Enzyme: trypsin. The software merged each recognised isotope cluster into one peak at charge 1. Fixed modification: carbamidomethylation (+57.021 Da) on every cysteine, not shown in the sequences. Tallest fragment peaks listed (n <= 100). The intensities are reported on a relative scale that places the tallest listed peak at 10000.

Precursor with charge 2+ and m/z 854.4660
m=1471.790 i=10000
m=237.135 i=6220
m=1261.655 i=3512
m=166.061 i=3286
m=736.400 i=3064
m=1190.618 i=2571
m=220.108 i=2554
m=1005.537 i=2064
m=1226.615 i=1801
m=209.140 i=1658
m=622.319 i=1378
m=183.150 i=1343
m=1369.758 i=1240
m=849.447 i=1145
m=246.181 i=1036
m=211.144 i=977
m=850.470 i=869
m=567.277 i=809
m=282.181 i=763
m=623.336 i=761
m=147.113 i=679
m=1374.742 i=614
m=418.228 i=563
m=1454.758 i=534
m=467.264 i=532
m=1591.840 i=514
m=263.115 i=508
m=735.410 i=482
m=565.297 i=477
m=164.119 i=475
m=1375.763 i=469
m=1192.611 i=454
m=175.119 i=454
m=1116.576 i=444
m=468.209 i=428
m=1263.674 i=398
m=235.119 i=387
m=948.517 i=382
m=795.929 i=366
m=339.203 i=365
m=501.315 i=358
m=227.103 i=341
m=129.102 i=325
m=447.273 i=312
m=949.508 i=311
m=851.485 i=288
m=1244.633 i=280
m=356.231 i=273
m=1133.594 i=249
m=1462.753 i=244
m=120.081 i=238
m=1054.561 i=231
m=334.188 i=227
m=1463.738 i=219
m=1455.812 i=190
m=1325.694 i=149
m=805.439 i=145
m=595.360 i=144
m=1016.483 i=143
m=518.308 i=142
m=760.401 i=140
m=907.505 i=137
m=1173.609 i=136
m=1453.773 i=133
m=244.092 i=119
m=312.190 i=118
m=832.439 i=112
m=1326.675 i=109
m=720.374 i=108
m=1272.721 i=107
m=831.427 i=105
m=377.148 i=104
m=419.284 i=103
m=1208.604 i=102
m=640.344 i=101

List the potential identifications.
VHPLAGQGVNLGFGDVK
Confidence: 0.99

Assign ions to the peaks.
y15 = 1471.790 | b2 = 237.135 | y13 = 1261.655 | y15(2+) = 736.400 | y12 = 1190.618 | y10 = 1005.537 | a2 = 209.140 | y6 = 622.319 | int. PL-CO = 183.150 | y8 = 849.447 | y2 = 246.181 | int. PL = 211.144 | int. PLA = 282.181 | y1 = 147.113 | y14 = 1374.742 | y4 = 418.228 | y15-NH3 = 1454.758 | int. PLAGQ = 467.264 | y7 = 735.410 | y5 = 565.297 | y11-NH3 = 1116.576 | int. HP = 235.119 | y9 = 948.517 | y16-H2O(2+) = 795.929 | int. PLAG = 339.203 | y1-H2O = 129.102 | b4 = 447.273 | y13-NH3 = 1244.633 | y11 = 1133.594 | b15 = 1462.753 | Imm-F = 120.081 | b3 = 334.188 | b5 = 518.308 | y15-H2O = 1453.773 | int. GFGD = 377.148

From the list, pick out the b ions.
b2, b3, b4, b5 and b15.

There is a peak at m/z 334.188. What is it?
Assignment for m/z 334.188: b3, i.e. the first 3 residues (VHP), charge 1+.

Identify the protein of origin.
Ubiquinone biosynthesis monooxygenase COQ6, mitochondrial (LOC113499099, A0A7E5W401, Trichoplusia ni), residues 379 to 395.

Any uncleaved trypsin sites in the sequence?
No.